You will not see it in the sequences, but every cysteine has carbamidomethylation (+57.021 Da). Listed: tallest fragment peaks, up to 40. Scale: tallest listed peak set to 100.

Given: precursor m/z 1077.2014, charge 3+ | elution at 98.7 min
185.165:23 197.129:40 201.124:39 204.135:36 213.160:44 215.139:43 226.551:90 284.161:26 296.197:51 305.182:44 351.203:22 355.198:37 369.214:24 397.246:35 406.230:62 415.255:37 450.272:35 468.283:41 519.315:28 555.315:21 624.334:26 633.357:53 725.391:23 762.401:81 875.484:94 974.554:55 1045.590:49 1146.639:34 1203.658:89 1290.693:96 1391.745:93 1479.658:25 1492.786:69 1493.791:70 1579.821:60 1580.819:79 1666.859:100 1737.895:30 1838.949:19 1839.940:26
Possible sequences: {"VLVTEIDPINALQAAMAGYEVTTMEDAAHR": "60%"}
Matched peaks: 185.165 [a2] | 213.160 [b2] | 1479.658 [y13]
Probably mixed in: LTVTASSTTSGTAVIENLTTGK [z=2] - 204.135 [y2] | 215.139 [b2] | 305.182 [y3] | 406.230 [y4] | 415.255 [b4] | 519.315 [y5] | 633.357 [y6] | 762.401 [y7] | 875.484 [y8] | 974.554 [y9] | 1045.590 [y10] | 1146.639 [y11] | 1203.658 [y12] | 1290.693 [y13] | 1391.745 [y14] | 1492.786 [y15] | 1579.821 [y16] | 1666.859 [y17] | 1737.895 [y18]

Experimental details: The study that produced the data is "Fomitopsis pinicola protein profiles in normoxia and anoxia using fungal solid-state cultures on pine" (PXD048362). The sample comes from Fomitopsis pinicola. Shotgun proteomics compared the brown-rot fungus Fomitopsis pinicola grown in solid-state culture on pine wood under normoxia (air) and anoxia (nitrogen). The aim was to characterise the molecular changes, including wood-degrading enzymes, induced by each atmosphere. The proteins underwent trypsin digestion. Instrument: Orbitrap Exploris 480.